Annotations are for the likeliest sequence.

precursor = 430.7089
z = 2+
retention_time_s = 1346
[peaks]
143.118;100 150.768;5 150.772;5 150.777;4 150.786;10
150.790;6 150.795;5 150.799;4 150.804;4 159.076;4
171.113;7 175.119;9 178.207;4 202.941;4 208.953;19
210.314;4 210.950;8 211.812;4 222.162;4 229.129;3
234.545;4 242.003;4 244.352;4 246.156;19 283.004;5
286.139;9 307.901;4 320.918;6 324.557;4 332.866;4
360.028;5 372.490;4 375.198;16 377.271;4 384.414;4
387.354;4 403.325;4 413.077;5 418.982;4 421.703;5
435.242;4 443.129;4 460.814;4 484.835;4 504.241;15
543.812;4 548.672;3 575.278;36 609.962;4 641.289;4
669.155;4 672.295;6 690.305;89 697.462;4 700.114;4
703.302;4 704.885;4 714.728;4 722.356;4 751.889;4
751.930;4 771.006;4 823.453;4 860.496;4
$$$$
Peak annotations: [(143.118, "a2"), (171.113, "b2"), (175.119, "y1"), (229.129, "y2-NH3"), (246.156, "y2"), (286.139, "b3"), (375.198, "y3"), (421.703, "precursor-H2O(2+)"), (504.241, "y4"), (575.278, "y5"), (672.295, "y6-H2O"), (690.305, "y6")]
First choice: GIDAEEAR (very strong, 99%)
Modifications: none
Chemical formula: C34H57N11O15
Precursor mass error: -0.4 ppm
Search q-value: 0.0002
From protein: Importin subunit alpha (CHLRE_04g215850v5, A8J9Q1)
Location: 15-22
Organism: Chlamydomonas reinhardtii
Measured neutral mass: 859.403 Da
Order not fixed by the main ion series: G1-I2

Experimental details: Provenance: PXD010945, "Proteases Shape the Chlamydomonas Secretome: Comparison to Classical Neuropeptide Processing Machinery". The sample was prepared from Chlamydomonas reinhardtii. Sample details: material: soluble secretome of mating gametes; extract: SDS-PAGE gel slice, tryptic digest. Enzyme: trypsin. The data come from Orbitrap Fusion.